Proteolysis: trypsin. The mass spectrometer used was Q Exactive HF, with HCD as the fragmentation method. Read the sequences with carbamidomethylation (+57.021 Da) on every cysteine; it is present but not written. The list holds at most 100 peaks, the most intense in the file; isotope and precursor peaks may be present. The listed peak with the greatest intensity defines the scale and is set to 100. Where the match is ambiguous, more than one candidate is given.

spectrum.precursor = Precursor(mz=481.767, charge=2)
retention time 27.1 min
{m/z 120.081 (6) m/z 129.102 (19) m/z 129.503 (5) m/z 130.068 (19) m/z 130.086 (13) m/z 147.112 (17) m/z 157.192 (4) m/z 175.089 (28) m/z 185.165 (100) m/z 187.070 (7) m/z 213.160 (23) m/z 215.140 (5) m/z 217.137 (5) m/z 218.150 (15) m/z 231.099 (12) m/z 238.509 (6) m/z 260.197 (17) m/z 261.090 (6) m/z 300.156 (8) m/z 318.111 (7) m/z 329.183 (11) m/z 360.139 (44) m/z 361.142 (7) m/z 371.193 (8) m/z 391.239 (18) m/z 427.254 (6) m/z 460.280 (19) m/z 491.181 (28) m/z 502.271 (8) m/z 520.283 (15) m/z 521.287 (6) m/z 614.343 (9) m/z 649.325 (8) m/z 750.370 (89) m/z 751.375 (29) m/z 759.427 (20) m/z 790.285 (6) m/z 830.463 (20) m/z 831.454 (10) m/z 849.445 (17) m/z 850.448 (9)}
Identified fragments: 147.112 = y1 +K; 260.197 = y2 +I; 391.239 = y3 +M; 520.283 = y4 +E; 649.325 = y5 +E; 750.370 = y6 +T; 849.445 = y7 +V; 213.160 = b2 +LV; 129.102 = y1-H2O; 130.086 = y1-NH3; 502.271 = y4-H2O; 185.165 = a2; 231.099 = int. TE; 261.090 = int. EM; 360.139 = int. TEE; 491.181 = int. TEEM; 361.142 = int. TEE isotope; 521.287 = y4 isotope; 751.375 = y6 isotope; 850.448 = y7 isotope
Likeliest peptide: LVTEEMIK
Conf.: confident, 99%
Monoisotopic mass: 961.5154 Da | Precursor neutral mass: 961.519 Da | Order not fixed by the main ion series: none